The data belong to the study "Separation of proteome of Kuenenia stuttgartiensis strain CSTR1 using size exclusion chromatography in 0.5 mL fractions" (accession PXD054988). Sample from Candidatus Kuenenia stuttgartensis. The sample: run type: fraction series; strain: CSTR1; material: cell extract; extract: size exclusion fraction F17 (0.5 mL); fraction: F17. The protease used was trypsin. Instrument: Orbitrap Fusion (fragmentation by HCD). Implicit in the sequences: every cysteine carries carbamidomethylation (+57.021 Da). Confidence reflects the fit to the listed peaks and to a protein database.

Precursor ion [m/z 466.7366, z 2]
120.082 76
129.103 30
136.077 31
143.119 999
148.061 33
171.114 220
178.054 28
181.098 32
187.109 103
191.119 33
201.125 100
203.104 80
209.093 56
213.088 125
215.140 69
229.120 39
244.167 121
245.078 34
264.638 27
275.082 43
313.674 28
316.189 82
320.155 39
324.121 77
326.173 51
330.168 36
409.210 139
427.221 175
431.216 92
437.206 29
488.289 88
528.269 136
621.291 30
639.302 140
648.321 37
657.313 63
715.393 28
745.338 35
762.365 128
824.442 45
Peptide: GINCPFPK
Probability correct: 0.98
Modifications: only the fixed ones
Formula: C42H65N11O11S
Theoretical neutral mass: 931.4586 Da
Mass error: +0.1 ppm
Backbone bonds with an ion: 4 of 7
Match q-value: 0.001
Organism: Kuenenia stuttgartiensis
Cleavage: one end was not made by the enzyme
Stretches of unproven order: G1-I2, P5-F6, P7-K8
Annotation: 143.12 -> a2, 171.11 -> b2, 762.37 -> y6, 244.17 -> y2, 488.29 -> y4, 120.08 -> F immonium, 275.08 -> int(NC), 648.32 -> y5, 745.34 -> y6-NH3, 129.10 -> y1-H2O